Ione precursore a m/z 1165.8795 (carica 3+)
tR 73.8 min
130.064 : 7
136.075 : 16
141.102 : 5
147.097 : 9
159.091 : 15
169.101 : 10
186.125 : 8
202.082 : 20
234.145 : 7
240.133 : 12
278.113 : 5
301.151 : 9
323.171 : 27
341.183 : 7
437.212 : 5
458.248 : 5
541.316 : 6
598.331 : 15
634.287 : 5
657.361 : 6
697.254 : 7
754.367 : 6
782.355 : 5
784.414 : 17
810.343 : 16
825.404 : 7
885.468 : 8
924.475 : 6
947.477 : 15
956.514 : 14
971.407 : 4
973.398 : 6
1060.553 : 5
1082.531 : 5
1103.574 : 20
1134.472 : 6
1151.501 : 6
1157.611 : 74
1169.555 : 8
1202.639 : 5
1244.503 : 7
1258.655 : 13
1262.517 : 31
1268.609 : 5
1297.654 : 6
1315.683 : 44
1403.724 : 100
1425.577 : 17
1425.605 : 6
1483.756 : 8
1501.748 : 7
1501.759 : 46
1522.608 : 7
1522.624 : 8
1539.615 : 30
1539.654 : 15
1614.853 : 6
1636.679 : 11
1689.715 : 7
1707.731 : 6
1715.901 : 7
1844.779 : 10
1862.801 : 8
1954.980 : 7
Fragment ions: y2 at 234.145, y5 at 541.316, y6 at 598.331, y7 at 784.414, y8 at 947.477, y9 at 1060.553, y10 at 1157.611, y11 at 1258.655, y12 at 1315.683, y13 at 1501.759, y14 at 1614.853, y15 at 1715.901, y18 at 1954.980, b5 at 697.254, b6 at 810.343, b7 at 973.398, y12-H2O at 1297.654, y13-H2O at 1483.756, y16-NH3(2+) at 885.468, internal-PAA at 240.133, internal-YN at 278.113, internal-PAAT at 341.183, internal-PLYWGH at 754.367, imm Y at 136.075, imm W at 159.091
Match: EEDWHLYYQYNPAATIWGTPLYWGHAVSK
P(correct): 0.90
Calculated mass: 3494.6360 Da | Mass error: -5.5 ppm | Explained intensity: 44% | Backbone bonds with an ion: 16 of 28 | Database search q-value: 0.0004

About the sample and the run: Protein digestion was performed with trypsin.